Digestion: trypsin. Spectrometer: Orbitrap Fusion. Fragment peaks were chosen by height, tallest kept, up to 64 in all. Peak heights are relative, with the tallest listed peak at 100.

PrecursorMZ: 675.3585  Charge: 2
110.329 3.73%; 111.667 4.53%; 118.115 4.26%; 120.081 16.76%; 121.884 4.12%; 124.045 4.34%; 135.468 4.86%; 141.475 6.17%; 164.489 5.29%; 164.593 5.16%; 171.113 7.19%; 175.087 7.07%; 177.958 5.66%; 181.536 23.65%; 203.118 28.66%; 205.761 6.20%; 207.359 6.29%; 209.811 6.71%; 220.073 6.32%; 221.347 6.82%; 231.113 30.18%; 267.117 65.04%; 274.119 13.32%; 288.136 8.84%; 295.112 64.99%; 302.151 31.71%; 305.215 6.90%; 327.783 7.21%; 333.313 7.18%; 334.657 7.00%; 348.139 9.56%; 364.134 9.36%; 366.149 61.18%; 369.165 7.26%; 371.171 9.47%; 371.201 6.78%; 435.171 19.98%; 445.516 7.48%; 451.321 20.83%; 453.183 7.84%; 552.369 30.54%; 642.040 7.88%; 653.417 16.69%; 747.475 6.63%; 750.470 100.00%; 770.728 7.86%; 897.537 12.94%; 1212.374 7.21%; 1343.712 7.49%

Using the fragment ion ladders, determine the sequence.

The uncharged mass of the precursor at m/z 675.3585 (2+) is 1348.702 Da.

y series read C-terminus first; origin at water plus a proton (19.018):
y1 451.321: +432.303 = K(+304.21)
y2 552.369: +101.048 = T
y3 653.417: +101.048 = T
y4 750.470: +97.053 = P
y5 897.537: +147.067 = F
Beyond the last y ion, up to the whole peptide (MH+): 452.17 = a gap that this step does not resolve

For the b series, read from the N-terminus and start from a proton (1.007):
b2 295.112: +294.105 = possibly F + M(+15.99), or M + Y
b3 366.149: +71.037 = A
b4 453.183: +87.034 = S

Sequence with mass gaps: {294.105}ASFPTTK[TMTpro].

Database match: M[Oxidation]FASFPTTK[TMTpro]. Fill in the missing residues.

M[Oxidation]F weighs 294.104, for the gap of 294.105.
The whole peptide comes to 1348.702 Da, against 1348.702 measured.

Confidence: confident, 99%
Labelled peaks: {"750.470": "y4", "267.117": "a2", "295.112": "b2", "366.149": "b3", "302.151": "b3-CH4SO", "552.369": "y2", "231.113": "b2-CH4SO", "451.321": "y1", "435.171": "b4-H2O", "120.081": "F immonium", "653.417": "y3", "897.537": "y5", "348.139": "b3-H2O", "453.183": "b4", "305.215": "whole tag"}